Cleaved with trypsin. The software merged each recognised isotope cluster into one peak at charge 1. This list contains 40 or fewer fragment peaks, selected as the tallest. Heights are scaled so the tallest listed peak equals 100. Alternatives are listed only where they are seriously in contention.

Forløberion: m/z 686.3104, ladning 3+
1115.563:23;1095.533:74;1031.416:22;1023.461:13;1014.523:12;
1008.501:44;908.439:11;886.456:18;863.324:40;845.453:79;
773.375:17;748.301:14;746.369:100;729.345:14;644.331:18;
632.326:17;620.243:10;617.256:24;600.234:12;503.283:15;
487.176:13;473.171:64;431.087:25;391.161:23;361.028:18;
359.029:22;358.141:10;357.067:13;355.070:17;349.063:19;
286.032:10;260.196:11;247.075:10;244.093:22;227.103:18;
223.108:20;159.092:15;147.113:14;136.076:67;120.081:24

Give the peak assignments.
147.113 y1; 260.196 y2; 503.283 y4; 632.326 y5; 746.369 y6; 1008.501 y8; 1095.533 y9; 244.093 b2; 391.161 b3; 617.256 b5; 748.301 b6; 863.324 b7; 729.345 y6-NH3; 600.234 b5-NH3; 1031.416 b9-H2O; 227.103 internal PE; 247.075 internal MD; 358.141 internal PEM; 473.171 internal PEMD; 487.176 internal NENE; 120.081 F immonium; 136.076 Y immonium

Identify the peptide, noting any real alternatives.
QDFPEMDVSYVNENEIK, probability 99%